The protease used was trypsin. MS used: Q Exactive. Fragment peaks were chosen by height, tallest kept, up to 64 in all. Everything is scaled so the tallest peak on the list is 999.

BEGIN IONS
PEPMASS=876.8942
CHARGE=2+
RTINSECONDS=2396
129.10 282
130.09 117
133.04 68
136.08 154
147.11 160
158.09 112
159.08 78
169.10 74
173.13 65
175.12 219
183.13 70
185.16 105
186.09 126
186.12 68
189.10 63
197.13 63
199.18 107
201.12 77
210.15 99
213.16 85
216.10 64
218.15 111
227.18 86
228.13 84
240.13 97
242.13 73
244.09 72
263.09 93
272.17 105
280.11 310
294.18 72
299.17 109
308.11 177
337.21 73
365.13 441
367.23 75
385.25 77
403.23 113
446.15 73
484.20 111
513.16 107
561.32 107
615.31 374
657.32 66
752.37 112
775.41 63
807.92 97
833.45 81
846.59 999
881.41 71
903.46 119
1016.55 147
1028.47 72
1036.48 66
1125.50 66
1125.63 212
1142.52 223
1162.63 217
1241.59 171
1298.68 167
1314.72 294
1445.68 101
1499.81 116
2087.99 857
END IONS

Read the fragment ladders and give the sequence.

Precursor at m/z 876.8942 and 2+, hence neutral mass 1751.774 Da.

y ions read from the C-terminal end; the starting point is water plus a proton (19.018):
y1 147.11: +128.09 = K
y2 218.15: +71.04 = A
y4 403.23: +185.08 = a gap (could be A + N, or G + Q, in either order)
y6 615.31: +212.08 = a gap (could be D + P, in either order)
y7 752.37: +137.06 = H
y8 881.41: +129.04 = E
y9 1028.47: +147.06 = F
y10 1142.52: +114.05 = N
y11 1241.59: +99.07 = V
y13 1445.68: +204.09 = a gap (could be F + G, in either order)
Remaining mass between the last y ion and MH+: 307.10 = a gap (could be C(+57.02) + F, in either order)

In the b series, reading runs from the N-terminus and begins at a proton (1.007):
b2 308.11: +307.10 = a gap (could be C(+57.02) + F, in either order)
b3 365.13: +57.02 = G

From b 365.13, y 1241.59 and the neutral mass: 147.07 = F

These singly charged ions give only part of the sequence: (307.10 Da)GFVNFEH(212.08 Da)(185.08 Da)AK.

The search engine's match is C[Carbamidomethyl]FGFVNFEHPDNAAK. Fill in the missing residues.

307.10 = C[Carbamidomethyl]F (calculated 307.099)
212.08 = PD (calculated 212.080)
185.08 = NA (calculated 185.080)
Peptide mass: 1751.773 Da (calculated).

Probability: 99%
Explained peaks:
- 147.11: y1
- 218.15: y2
- 403.23: y4
- 615.31: y6
- 752.37: y7
- 881.41: y8
- 1028.47: y9
- 1142.52: y10
- 1241.59: y11
- 1445.68: y13
- 308.11: b2
- 365.13: b3
- 129.10: y1-H2O
- 130.09: y1-NH3
- 201.12: y2-NH3
- 1125.50: y10-NH3
- 133.04: a1
- 280.11: a2